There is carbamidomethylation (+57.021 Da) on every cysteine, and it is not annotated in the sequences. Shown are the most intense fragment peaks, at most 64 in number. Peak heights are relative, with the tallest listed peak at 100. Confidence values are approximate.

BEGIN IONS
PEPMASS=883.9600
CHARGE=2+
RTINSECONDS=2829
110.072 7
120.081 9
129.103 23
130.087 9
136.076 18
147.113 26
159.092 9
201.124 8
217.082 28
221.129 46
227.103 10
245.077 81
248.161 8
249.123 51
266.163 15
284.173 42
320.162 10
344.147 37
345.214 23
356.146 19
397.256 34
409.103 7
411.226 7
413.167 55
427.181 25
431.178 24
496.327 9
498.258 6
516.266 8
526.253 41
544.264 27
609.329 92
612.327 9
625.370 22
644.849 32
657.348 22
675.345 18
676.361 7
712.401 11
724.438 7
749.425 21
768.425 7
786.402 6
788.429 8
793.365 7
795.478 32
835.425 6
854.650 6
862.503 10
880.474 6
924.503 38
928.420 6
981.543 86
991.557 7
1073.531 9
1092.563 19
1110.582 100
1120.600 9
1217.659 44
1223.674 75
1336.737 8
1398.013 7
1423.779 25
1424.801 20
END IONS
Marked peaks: 110.072 Imm-H | 129.103 y1-H2O | 130.087 y1-NH3 | 147.113 y1 | 201.124 SL internal | 217.082 a2 | 245.077 b2 | 266.163 y2-H2O | 284.173 y2 | 344.147 b3 | 397.256 y3 | 413.167 b4-H2O | 431.178 b4 | 496.327 y4 | 516.266 a5 | 526.253 b5-H2O | 544.264 b5 | 625.370 y5 | 657.348 b6 | 712.401 y13 2+ | 724.438 y6 | 786.402 b7 | 795.478 y7 | 981.543 y9 | 1092.563 y10-H2O | 1110.582 y10 | 1223.674 y11 | 1336.737 y12 | 1423.779 y13
ID: DEVSLLEGEAVEVIHK
Estimated probability: 0.99
Modified residues: none; Molecular formula: C77H127N19O28; Calculated monoisotopic mass: 1765.9098 Da; Mass error: -2.5 ppm; Cleavages seen: 13 of 15

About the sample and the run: Taxonomy: Homo sapiens. The experiment used HCD for fragmentation.